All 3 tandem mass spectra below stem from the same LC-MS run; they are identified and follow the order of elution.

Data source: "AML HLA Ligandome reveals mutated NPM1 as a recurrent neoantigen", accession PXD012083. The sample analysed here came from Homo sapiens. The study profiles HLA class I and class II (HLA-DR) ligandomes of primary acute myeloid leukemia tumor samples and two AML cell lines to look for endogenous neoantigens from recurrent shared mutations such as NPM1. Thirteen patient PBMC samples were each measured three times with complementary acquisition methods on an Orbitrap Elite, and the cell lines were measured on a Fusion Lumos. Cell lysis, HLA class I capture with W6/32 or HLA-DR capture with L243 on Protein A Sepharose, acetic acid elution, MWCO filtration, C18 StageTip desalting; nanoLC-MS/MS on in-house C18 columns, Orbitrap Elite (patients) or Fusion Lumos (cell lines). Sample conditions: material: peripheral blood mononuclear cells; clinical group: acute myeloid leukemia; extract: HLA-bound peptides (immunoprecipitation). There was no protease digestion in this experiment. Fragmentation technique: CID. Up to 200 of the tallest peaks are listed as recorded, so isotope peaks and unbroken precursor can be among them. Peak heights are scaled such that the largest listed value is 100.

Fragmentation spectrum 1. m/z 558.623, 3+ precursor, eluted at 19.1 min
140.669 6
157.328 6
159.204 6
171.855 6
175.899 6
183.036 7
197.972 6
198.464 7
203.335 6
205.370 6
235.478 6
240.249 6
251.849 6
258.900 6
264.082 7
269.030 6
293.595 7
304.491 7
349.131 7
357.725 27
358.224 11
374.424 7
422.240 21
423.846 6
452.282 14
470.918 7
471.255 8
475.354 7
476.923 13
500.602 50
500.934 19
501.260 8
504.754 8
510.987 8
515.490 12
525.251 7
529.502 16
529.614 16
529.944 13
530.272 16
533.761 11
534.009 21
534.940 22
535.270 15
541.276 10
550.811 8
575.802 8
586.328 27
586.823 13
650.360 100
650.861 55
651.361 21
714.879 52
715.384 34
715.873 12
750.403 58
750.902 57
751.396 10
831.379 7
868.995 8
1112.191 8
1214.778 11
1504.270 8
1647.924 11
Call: SSAEGAAKEEPKRRSA (confidence 90%)
Bond coverage: 8 of 15
Annotation: y6++ at 357.725, y7++ at 422.240, y9++ at 550.811, y10++ at 586.328, y12++ at 650.360, y13++ at 714.879, y13+++ at 476.923, y14++ at 750.403, y14+++ at 500.602, y15+++ at 529.614, b9 at 831.379, y6++ isotope at 358.224, y14+++ isotope at 500.934, y15+++ isotope at 529.944, y12++ isotope at 650.861, y12++ 2nd isotope at 651.361, y13++ isotope at 715.384, y14++ isotope at 750.902

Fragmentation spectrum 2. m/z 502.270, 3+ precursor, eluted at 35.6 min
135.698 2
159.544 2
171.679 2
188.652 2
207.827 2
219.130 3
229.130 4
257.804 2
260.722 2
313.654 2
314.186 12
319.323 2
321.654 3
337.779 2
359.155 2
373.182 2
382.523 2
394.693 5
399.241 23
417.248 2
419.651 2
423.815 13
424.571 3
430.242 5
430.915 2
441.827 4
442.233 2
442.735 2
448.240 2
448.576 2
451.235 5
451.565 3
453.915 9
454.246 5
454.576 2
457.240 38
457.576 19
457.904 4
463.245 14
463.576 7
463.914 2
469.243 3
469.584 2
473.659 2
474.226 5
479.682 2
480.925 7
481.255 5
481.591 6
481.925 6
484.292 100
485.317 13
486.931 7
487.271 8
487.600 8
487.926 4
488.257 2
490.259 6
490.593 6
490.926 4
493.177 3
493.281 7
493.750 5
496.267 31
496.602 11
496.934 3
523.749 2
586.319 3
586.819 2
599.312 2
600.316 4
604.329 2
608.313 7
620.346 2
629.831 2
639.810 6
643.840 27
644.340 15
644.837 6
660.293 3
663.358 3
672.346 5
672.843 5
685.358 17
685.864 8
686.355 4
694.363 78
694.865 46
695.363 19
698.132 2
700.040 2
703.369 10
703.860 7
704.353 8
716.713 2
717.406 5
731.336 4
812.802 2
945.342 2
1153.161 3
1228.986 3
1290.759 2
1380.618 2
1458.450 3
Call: TDRETGKLKGEATV (confidence 99%)
Bond coverage: 8 of 13
Annotation: y2 at 219.130, y6 at 604.329, y7 at 717.406, y12+++ at 430.242, b3 at 373.182, b6 at 660.293, b7++ at 394.693, b8++ at 451.235, b11++ at 608.313, b12++ at 643.840, b13++ at 694.363, y6-H2O at 586.319, y10-H2O++ at 493.281, b8-H2O++ at 442.233, b11-H2O++ at 599.312, b13-H2O++ at 685.358, precursor-H2O+++ at 496.267, internal-GEAT at 359.155, b8-H2O++ isotope at 442.735, precursor-H2O+++ isotope at 496.602, precursor-H2O+++ 2nd isotope at 496.934, b12++ isotope at 644.340, b12++ 2nd isotope at 644.837, b13-H2O++ isotope at 685.864, b13++ isotope at 694.865, b13++ 2nd isotope at 695.363

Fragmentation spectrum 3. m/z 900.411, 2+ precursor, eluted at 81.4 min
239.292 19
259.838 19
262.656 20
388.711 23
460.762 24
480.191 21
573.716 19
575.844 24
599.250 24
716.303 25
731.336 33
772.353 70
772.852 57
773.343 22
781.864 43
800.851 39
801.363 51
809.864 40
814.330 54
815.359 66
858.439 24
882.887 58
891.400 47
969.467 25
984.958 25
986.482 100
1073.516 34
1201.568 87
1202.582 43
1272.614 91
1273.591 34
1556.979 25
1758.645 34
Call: GLQMGTNRGASQAGMTGY (confidence 90%)
Bond coverage: 7 of 17
Annotation: y6 at 599.250, y8 at 814.330, y16++ at 815.359, b8 at 858.439, b10 at 986.482, b11 at 1073.516, b12 at 1201.568, b13 at 1272.614, b17++ at 809.864, b10-NH3 at 969.467, b16-H2O++ at 772.353, b17-NH3++ at 801.363, precursor-H2O++ at 891.400, b16-H2O++ isotope at 772.852